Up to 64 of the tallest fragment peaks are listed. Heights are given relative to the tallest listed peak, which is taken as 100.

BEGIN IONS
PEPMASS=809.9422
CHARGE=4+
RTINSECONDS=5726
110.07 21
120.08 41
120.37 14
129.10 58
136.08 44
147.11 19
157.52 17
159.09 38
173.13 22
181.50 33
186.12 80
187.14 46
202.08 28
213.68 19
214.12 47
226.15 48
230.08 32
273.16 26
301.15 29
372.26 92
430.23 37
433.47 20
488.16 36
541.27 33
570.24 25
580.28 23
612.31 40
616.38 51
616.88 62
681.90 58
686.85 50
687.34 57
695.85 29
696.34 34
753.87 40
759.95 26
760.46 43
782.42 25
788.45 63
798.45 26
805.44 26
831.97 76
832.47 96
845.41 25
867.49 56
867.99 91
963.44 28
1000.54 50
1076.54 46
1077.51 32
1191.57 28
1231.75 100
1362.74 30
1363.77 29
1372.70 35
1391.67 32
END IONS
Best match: NDEELSKFLGGVTIASGGVMPNVHSVLLPKK
P(correct): 0.90
Molecular formula: C144H238N38O44S; Error: +3.8 ppm; Share of listed intensity explained: 64%; Precursor neutral mass: 3235.740 Da; Order taken from the database: N1-D2, L5-F8, G10-T13, G18-V19, P21-L28, P29-K30
Labelled peaks: {"110.07": "immonium H", "120.08": "immonium F", "129.10": "y1-H2O", "147.11": "y1", "186.12": "internal-NV-CO", "202.08": "a2", "214.12": "internal-NV", "226.15": "internal-PK", "230.08": "b2", "301.15": "internal-SGGV", "372.26": "y3", "488.16": "b4", "616.38": "y11++", "616.88": "y11++ isotope", "681.90": "y12++", "686.85": "b13-H2O++", "687.34": "b13-H2O++ isotope", "695.85": "b13++", "696.34": "b13++ isotope", "759.95": "y14++", "788.45": "y15++", "805.44": "precursor-H2O++++", "831.97": "y16++", "832.47": "y16++ isotope", "867.49": "y17++", "867.99": "y17++ isotope", "963.44": "b8", "1076.54": "b9", "1231.75": "y11"}

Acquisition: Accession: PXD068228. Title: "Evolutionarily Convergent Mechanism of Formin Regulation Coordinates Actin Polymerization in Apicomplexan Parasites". Species of origin: Toxoplasma gondii ME49. Protease used: trypsin. Spectra were acquired on Orbitrap Eclipse.